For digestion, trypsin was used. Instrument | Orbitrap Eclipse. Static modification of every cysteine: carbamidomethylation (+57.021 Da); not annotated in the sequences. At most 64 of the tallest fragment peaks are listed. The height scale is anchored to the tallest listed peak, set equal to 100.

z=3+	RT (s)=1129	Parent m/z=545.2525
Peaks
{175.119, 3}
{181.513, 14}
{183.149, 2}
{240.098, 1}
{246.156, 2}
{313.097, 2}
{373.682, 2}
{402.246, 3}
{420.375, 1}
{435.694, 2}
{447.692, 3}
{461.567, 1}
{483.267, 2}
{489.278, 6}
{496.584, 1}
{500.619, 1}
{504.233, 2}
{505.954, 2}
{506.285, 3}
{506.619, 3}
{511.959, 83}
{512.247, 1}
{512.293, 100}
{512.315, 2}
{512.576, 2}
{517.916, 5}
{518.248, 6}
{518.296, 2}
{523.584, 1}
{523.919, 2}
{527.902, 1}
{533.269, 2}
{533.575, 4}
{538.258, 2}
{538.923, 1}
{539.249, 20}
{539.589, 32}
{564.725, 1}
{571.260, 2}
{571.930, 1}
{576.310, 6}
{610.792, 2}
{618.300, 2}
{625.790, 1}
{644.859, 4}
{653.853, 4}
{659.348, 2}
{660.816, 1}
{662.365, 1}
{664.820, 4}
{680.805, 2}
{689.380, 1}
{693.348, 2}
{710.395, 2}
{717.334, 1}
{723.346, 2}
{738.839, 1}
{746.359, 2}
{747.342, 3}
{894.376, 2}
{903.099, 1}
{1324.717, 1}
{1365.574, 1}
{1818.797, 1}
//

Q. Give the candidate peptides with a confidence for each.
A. QQQHLEM(ox)M(ox)SSLNR, 99%

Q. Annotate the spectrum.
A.
y1 175.12
y3 402.25
y4 489.28
y5 576.31
y6 723.35
y7 2+ 435.69
y6-CH4SO 659.35
y11-NH3 2+ 680.81
b2-NH3 240.10
b4-H2O 504.23
b5-NH3 618.30
b6-H2O 746.36
b6-NH3 747.34
b6-H2O 2+ 373.68
b7-NH3 894.38
b7-NH3 2+ 447.69
b9-NH3 2+ 564.73
precursor-CH4SO 3+ 523.92
precursor-H2O 3+ 539.25

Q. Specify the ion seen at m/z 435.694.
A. Assignment for m/z 435.694: y7 2+, i.e. the last 7 residues (MMSSLNR), charge 2+.

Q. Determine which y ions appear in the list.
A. y1, y3, y4, y5, y6 and y7.